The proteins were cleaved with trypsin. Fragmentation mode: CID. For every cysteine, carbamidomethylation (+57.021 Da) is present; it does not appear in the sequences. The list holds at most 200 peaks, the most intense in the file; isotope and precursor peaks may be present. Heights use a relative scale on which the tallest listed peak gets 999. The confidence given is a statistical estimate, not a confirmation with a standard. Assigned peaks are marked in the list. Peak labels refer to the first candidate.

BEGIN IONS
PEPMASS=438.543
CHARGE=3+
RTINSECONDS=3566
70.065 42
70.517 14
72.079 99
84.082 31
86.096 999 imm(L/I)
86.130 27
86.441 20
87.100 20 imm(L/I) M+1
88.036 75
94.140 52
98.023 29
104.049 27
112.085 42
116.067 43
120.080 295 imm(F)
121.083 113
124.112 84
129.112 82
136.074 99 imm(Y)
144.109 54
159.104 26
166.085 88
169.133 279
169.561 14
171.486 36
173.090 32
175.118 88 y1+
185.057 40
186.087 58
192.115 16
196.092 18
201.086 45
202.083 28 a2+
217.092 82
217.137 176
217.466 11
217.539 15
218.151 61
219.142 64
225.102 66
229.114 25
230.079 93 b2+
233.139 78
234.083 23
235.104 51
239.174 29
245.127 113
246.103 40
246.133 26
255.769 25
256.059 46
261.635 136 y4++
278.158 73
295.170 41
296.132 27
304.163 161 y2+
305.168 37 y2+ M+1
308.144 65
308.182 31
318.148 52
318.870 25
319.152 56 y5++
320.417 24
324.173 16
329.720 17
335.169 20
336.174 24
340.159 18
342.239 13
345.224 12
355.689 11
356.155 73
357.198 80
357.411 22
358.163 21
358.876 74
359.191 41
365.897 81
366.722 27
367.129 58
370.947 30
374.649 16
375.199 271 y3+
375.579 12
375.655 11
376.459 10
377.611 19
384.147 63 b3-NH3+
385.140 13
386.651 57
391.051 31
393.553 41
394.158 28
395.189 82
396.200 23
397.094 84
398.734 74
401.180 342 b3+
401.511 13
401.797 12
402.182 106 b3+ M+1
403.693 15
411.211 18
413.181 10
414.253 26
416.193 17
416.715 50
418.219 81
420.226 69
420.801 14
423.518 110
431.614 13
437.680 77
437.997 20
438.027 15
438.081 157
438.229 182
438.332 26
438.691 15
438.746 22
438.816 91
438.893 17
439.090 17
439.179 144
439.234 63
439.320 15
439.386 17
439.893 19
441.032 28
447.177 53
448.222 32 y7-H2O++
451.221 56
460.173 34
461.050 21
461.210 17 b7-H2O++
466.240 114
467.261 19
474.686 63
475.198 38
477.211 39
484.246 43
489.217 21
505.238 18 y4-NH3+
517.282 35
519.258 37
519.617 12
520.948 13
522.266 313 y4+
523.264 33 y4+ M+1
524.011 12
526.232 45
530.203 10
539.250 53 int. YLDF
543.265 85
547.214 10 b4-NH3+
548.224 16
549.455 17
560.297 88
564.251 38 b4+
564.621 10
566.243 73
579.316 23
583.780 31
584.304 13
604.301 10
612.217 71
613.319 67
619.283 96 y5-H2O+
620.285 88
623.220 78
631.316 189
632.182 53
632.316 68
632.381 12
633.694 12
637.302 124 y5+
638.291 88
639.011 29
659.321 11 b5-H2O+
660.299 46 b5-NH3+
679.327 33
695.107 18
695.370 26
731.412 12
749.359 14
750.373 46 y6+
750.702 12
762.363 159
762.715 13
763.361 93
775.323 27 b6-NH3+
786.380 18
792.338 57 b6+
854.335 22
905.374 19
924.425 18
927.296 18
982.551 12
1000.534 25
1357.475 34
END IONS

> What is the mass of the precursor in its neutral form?
A neutral mass of 1312.607 Da follows from (m/z − 1.00728) × 3.

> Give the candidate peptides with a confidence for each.
DNK[Carbamyl]YLDFAER
Assignment confidence: probable

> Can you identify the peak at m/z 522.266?
At m/z 522.266 the ion is y4+, which denotes the last 4 residues (FAER), charge 1+.

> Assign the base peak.
The signal at m/z 86.096 corresponds to imm(L/I), namely the immonium ion of leucine or isoleucine.

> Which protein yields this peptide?
A-type ATP synthase subunit B (atpB, I3R1D2), residues 401 to 410.